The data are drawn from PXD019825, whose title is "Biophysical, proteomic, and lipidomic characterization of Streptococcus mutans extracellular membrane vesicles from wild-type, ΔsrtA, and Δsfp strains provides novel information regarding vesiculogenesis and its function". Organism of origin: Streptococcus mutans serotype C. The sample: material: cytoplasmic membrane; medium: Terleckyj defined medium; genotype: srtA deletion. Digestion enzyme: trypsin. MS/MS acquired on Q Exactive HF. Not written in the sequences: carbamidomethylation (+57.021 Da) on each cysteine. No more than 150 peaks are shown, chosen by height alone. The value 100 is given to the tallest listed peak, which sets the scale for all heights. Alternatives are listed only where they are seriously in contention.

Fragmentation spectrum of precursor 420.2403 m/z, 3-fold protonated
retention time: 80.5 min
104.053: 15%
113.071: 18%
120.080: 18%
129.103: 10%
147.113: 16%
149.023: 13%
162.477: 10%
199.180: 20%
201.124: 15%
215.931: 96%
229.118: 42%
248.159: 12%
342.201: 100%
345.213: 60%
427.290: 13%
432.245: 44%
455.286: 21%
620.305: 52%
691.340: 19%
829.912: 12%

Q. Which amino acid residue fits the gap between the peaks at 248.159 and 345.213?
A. The spacing of 97.054 matches proline (P), whose residue mass is 97.053.

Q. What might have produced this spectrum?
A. IDLIIAGMSPTK
Assignment confidence: very high, 99%
Runners-up: none found

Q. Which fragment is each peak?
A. 104.05 imm M; 129.10 y(1)-H2O; 147.11 y(1); 201.12 a(2); 229.12 b(2); 248.16 y(2); 342.20 b(3); 345.21 y(3); 427.29 a(4); 432.25 y(4); 455.29 b(4); 620.31 y(6); 691.34 y(7)